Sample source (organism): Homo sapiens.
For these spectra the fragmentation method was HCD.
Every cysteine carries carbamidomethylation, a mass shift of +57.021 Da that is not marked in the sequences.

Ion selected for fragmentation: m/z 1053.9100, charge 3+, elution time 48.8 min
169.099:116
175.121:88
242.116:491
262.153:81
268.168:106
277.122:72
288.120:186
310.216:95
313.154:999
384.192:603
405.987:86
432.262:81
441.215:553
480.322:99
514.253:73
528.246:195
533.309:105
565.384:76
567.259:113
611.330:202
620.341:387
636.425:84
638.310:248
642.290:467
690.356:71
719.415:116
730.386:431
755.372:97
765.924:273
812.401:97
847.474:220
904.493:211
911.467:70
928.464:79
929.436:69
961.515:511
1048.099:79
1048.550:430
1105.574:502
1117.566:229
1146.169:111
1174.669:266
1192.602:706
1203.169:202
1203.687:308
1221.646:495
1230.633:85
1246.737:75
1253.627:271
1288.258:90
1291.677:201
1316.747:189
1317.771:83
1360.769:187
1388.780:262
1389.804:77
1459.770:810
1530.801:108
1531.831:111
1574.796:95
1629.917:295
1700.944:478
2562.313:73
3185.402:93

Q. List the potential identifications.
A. [Acetyl]-AQAAGSGGLGGPVRPVLVAPAVSGSGGGAVSTGLSR
Confidence in the match: 99%
Other candidates: nothing close

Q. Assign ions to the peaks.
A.
m/z 169.10: internal AP
m/z 175.12: y1
m/z 242.12: b2
m/z 262.15: y2
m/z 268.17: internal VAP
m/z 310.22: internal PVL
m/z 313.15: b3
m/z 384.19: b4
m/z 432.26: y4
m/z 441.22: b5
m/z 480.32: internal PVLVA
m/z 528.25: b6
m/z 533.31: y5
m/z 567.26: b7-H2O
m/z 611.33: b14++
m/z 620.34: y6
m/z 642.29: b8
m/z 719.42: y7
m/z 730.39: y17++
m/z 755.37: b9
m/z 765.92: b17++
m/z 812.40: b10
m/z 847.47: y9
m/z 904.49: y10
m/z 961.52: y11
m/z 1048.10: y23++
m/z 1048.55: y12
m/z 1105.57: y13
m/z 1146.17: y25++
m/z 1174.67: y26++
m/z 1192.60: y14
m/z 1203.17: y27++
m/z 1221.65: b14
m/z 1291.68: y15
m/z 1316.75: y30++
m/z 1388.78: y32++
m/z 1459.77: y17
m/z 1530.80: y18
m/z 1629.92: b18
m/z 1700.94: b19

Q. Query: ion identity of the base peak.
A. Ion b3 is the peak at m/z 313.154: the first 3 residues (AQA), charge 1+.

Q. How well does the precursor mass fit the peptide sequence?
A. Calculated m/z 1053.9005 implies an error of +9.0 ppm.